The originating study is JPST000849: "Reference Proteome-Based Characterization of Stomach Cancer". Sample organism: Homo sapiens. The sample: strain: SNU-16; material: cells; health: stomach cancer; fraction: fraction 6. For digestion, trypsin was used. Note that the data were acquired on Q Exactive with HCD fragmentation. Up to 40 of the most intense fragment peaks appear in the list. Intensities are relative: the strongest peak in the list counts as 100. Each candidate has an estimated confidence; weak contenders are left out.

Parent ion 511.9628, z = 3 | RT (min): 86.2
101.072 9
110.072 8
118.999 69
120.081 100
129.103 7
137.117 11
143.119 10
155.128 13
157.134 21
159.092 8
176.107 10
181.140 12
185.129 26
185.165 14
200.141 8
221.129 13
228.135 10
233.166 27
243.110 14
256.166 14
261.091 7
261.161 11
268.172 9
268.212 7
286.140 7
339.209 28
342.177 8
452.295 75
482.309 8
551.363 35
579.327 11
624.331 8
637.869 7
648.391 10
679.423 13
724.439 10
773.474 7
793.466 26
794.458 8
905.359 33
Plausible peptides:
  LAAVDATVNQVLASR[Label:13C(6)] (prob. 99%)
Modifications: a heavy SILAC label on R15
Chemical formula: C59[13C]6H114N20O22
Theoretical neutral mass: 1532.8618 Da
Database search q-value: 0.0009
Source protein: Protein disulfide-isomerase A6 (PDIA6, Q15084)
Measured neutral mass: 1532.867 Da
Residues the ladder does not order: L1-A2, V4-V8
Peak assignments: {"immonium Q": 101.07, "a2": 157.13, "y1": 181.14, "b2": 185.13, "b3": 256.17, "y2": 268.17, "AVD internal": 286.14, "y3": 339.21, "VNQ internal": 342.18, "y4": 452.30, "y5": 551.36, "b7-H2O": 624.33, "y6": 679.42, "y7": 793.47}